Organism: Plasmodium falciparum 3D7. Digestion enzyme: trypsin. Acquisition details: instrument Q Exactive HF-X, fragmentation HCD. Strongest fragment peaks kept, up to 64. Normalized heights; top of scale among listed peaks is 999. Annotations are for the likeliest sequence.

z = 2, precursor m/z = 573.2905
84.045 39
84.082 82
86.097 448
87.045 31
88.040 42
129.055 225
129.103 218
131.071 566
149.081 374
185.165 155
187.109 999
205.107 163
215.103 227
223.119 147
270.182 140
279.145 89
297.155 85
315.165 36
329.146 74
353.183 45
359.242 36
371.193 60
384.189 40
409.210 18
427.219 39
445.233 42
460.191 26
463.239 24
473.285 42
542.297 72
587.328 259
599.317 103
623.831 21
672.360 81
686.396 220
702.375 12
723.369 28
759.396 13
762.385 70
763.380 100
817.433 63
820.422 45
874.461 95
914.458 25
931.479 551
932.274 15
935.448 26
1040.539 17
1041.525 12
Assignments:
ion	m/z
y3 +AIR	359.242
y4 +N	473.285
y5 +N	587.328
y6 +V	686.396
y7 +M	817.433
y8 +G	874.461
y9 +G	931.479
b2 +DV	215.103
b4 +GG	329.146
b5 +M	460.191
y9-NH3	914.458
a1	88.040
a2	187.109
imm(L/I)	86.097
Sequence: DVGGMVNNAIR
Match confidence: 99%
Theoretical neutral mass: 1144.5659 Da
Share of listed intensity explained: 49%
Backbone bonds with an ion: 7 of 10
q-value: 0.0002
From protein: Protein DOP1 homolog PFC0245c (PFC0245c, O97239)
Precursor neutral mass: 1144.566 Da
Residues the ladder does not order: D1-V2, A9-R11
Apparently also in the isolation window: GVLLYGPPGSGK (2+), giving b3 270.182, y6 542.297, y7 599.317, y8 762.385